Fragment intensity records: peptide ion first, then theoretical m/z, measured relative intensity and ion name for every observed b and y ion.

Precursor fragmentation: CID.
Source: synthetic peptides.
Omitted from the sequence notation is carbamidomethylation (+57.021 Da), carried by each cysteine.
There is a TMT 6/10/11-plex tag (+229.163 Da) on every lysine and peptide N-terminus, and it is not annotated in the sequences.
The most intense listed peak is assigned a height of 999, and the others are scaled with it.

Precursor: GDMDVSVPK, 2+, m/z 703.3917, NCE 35
• 473.328 (rel. 999) "y2+"
• 648.286 (rel. 639) "b4+"
• 933.455 (rel. 410) "b7+"
• 758.497 (rel. 380) "y5+"
• 402.219 (rel. 220) "b2+"
• 834.386 (rel. 190) "b6+"
• 659.429 (rel. 140) "y4+"
• 747.354 (rel. 120) "b5+"
• 1004.565 (rel. 120) "y7+"
• 376.276 (rel. 70) "y1+"
• 572.397 (rel. 70) "y3+"
• 873.524 (rel. 50) "y6+"
• 533.259 (rel. 40) "b3+"
• 287.192 (rel. 20) "b1+"
• 330.218 (rel. 10) "y4++"
• 1119.592 (rel. 10) "y8+"

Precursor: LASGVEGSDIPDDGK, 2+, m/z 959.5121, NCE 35
• 1045.536 (rel. 999) "b9+"
• 760.404 (rel. 779) "y5+"
• 433.297 (rel. 749) "y2+"
• 873.488 (rel. 669) "y6+"
• 1158.620 (rel. 470) "b10+"
• 1485.727 (rel. 430) "b13+"
• 786.456 (rel. 330) "b6+"
• 548.324 (rel. 320) "y3+"
• 1132.568 (rel. 240) "y9+"
• 1370.700 (rel. 210) "b12+"
• 657.413 (rel. 170) "b5+"
• 558.345 (rel. 140) "b4+"
• 1261.611 (rel. 100) "y10+"
• 343.254 (rel. 90) "b1+"
• 414.291 (rel. 90) "b2+"
• 501.323 (rel. 90) "b3+"
• 1504.733 (rel. 90) "y13+"
• 1575.770 (rel. 90) "y14+"
• 843.477 (rel. 70) "b7+"
• 930.509 (rel. 70) "b8+"
• 988.515 (rel. 60) "y7+"
• 1417.701 (rel. 60) "y12+"
• 1075.547 (rel. 50) "y8+"
• 663.351 (rel. 40) "y4+"
• 1360.679 (rel. 30) "y11+"
• 376.276 (rel. 20) "y1+"
• 788.389 (rel. 20) "y14++"
• 1542.749 (rel. 10) "b14+"

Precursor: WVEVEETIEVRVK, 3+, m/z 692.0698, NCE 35
• 829.980 (rel. 999) "y12++"
• 537.348 (rel. 717) "y7++"
• 365.760 (rel. 652) "y4++"
• 376.276 (rel. 500) "y1+"
• 601.869 (rel. 456) "y8++"
• 715.924 (rel. 456) "y10++"
• 780.446 (rel. 456) "y11++"
• 644.361 (rel. 434) "b3+"
• 872.472 (rel. 348) "b5+"
• 475.344 (rel. 304) "y2+"
• 743.429 (rel. 304) "b4+"
• 800.433 (rel. 304) "b11++"
• 1001.514 (rel. 304) "b6+"
• 416.250 (rel. 261) "b1+"
• 666.390 (rel. 239) "y9++"
• 515.318 (rel. 217) "b2+"
• 849.967 (rel. 217) "b12++"
• 859.556 (rel. 174) "y5+"
• 1344.688 (rel. 174) "b9+"
• 631.445 (rel. 130) "y3+"
• 1102.562 (rel. 130) "b7+"
• 486.824 (rel. 109) "y6++"
• 730.514 (rel. 109) "y4+"
• 430.282 (rel. 65) "y5++"
• 972.640 (rel. 65) "y6+"
• 1073.688 (rel. 65) "y7+"
• 316.226 (rel. 43) "y3++"
• 1202.731 (rel. 43) "y8+"
• 1331.773 (rel. 43) "y9+"
• 1430.842 (rel. 22) "y10+"
• 1559.884 (rel. 22) "y11+"